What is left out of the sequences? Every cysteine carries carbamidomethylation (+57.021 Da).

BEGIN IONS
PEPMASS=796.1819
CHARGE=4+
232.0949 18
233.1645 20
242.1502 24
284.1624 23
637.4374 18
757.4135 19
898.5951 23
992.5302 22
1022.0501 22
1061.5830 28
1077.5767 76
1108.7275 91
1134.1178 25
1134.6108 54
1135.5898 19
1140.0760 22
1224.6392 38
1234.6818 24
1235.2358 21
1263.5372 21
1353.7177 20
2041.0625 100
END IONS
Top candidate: GALSGSLETVILGLMKSTAQYDASEIKASIK
Confidence: 60%
Identified fragments:
SGS internal: 232.0949
b3: 242.1502
y18++: 992.5302
y10: 1061.5830
y20++: 1077.5767
y21++: 1134.1178
y21++ isotope: 1134.6108
y11: 1224.6392
y19: 2041.0625

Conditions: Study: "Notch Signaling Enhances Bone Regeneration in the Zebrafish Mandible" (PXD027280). The biological source of the sample is Danio rerio. Experimental condition: material: regenerating mandible tissue. Proteolytic enzyme: trypsin. Instrument of acquisition: Q Exactive HF. Fragments with a clear isotope pattern were recalculated as singly charged ions.